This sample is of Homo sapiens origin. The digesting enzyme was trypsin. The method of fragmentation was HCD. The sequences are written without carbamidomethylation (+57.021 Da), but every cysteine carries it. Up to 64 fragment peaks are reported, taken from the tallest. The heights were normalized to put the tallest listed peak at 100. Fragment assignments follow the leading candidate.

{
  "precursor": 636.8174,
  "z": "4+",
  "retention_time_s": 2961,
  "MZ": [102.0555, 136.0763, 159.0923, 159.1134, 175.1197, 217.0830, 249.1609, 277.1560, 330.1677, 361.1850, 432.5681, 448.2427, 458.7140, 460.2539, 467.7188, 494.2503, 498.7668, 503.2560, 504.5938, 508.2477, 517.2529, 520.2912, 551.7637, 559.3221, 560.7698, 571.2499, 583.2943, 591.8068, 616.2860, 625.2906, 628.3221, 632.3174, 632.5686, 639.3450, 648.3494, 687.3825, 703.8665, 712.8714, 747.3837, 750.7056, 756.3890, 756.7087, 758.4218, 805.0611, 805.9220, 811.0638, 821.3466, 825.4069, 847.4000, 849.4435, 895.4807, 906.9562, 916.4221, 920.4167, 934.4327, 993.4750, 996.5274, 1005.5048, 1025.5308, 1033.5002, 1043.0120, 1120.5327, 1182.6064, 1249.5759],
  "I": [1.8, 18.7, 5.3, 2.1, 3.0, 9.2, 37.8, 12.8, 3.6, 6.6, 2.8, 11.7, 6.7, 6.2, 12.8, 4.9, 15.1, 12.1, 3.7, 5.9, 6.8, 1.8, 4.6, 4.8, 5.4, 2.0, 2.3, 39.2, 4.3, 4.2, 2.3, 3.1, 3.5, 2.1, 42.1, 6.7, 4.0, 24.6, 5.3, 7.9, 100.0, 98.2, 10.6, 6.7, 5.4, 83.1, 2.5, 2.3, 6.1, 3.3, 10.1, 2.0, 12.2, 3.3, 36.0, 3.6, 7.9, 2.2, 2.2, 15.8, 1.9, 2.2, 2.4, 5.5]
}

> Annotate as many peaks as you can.
102.0555 imm(E); 136.0763 imm(Y); 159.0923 imm(W); 175.1197 y1+; 217.0830 int SE; 249.1609 a2+; 277.1560 b2+; 330.1677 int SEL; 361.1850 y3+; 432.5681 y11+++; 448.2427 y8++; 458.7140 b8-H2O++; 460.2539 y4+; 467.7188 b8++; 498.7668 y9++; 504.5938 y13+++; 508.2477 b9-H2O++; 517.2529 b9++; 520.2912 b4+; 551.7637 b10-H2O++; 559.3221 y5+; 560.7698 b10++; 583.2943 y10-NH3++; 591.8068 y10++; 616.2860 b11-H2O++; 625.2906 b11++; 632.3174 prec-H2O++++; 632.5686 prec-NH3++++; 639.3450 y11-H2O++; 648.3494 y11++; 687.3825 y6+; 703.8665 y12-H2O++; 712.8714 y12++; 747.3837 y13-H2O++; 756.3890 y13++; 756.7087 y20+++; 758.4218 y7+; 805.9220 y14++; 811.0638 y21+++; 847.4000 b7+; 849.4435 y15++; 895.4807 y8+; 906.9562 y16++; 916.4221 b8-H2O+; 934.4327 b8+; 993.4750 b17++; 996.5274 y9+; 1005.5048 a9+; 1033.5002 b9+; 1043.0120 b18++; 1120.5327 b10+; 1182.6064 y10+; 1249.5759 b11+

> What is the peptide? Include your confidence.
IYSRPDDSVSELWTHAQVVGER
Assignment confidence: 0.99

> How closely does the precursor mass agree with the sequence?
The expected m/z is 636.8174, making the error 0.0 ppm.

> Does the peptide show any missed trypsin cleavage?
Zero.

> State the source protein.
Retinol-binding protein 3 (RBP3, P10745), residues 1111 to 1132.